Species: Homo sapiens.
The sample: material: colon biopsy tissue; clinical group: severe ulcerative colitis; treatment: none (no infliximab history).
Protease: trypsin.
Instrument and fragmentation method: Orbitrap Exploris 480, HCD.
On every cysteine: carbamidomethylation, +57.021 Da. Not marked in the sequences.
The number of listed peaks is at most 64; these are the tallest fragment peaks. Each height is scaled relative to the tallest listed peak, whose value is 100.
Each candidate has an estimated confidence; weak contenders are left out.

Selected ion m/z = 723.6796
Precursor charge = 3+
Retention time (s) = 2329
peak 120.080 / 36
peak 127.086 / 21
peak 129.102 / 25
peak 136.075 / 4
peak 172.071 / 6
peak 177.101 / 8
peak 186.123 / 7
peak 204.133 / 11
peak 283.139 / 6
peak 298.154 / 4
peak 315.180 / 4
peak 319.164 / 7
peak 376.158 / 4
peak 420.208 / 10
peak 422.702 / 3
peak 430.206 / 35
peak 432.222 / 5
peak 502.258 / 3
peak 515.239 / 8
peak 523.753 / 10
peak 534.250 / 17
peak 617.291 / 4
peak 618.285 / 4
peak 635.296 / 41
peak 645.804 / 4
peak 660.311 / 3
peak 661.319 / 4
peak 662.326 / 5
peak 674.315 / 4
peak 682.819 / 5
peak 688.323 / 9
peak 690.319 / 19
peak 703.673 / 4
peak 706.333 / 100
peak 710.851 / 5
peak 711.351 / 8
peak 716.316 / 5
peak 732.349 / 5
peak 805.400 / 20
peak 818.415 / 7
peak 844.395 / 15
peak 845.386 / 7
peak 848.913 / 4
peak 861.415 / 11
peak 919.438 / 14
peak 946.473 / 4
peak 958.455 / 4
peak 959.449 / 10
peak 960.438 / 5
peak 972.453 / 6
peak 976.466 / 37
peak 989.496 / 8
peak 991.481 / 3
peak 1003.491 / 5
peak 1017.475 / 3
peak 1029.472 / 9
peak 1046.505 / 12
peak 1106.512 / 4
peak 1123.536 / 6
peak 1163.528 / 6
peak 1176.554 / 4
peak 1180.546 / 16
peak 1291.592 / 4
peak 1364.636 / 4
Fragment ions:
- y2, 204.133
- y3, 319.164
- y4, 420.208
- y5, 534.250
- y6, 635.296
- y7, 706.333
- y8, 805.400
- y9, 919.438
- y10, 976.466
- y11, 1123.536
- y12, 1180.546
- b2, 315.180
- b3, 430.206
- b5, 690.319
- b6, 861.415
- b8, 1046.505
- b8^2, 523.753
- b11, 1364.636
- b11^2, 682.819
- b12^2, 732.349
- y1-H2O, 129.102
- y2-H2O, 186.123
- y6-H2O, 617.291
- y7-H2O, 688.323
- y10-H2O, 958.455
- y10-NH3, 959.449
- y11-NH3, 1106.512
- y12-NH3, 1163.528
- y13-NH3, 1291.592
- y13-H2O^2, 645.804
- b2-NH3, 298.154
- b6-NH3, 844.395
- b6-NH3^2, 422.702
- b7-NH3, 972.453
- b8-NH3, 1029.472
- b8-NH3^2, 515.239
- b9-NH3, 1176.554
- b11-NH3^2, 674.315
- a5, 662.326
- internal GN, 172.071
- internal GFGN, 376.158
- internal PYK[Carbamyl], 432.222
- imm. F, 120.080
- imm. Y, 136.075
Leading candidate: KWDPYK[Carbamyl]QGFGNVATNTDGK
Est. probability: 90%
PTMs: carbamylation on K6; Chemical formula: C96H141N27O31; Mass error: -5.4 ppm; Share of listed intensity explained: 83%; Bond coverage: 15 of 18; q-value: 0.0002; Protein match: Fibrinogen beta chain (FGB, P02675); Location: 295-313; Species: Homo sapiens; Residues whose order the peaks leave open: K1-W2, P4-Y5, G18-K19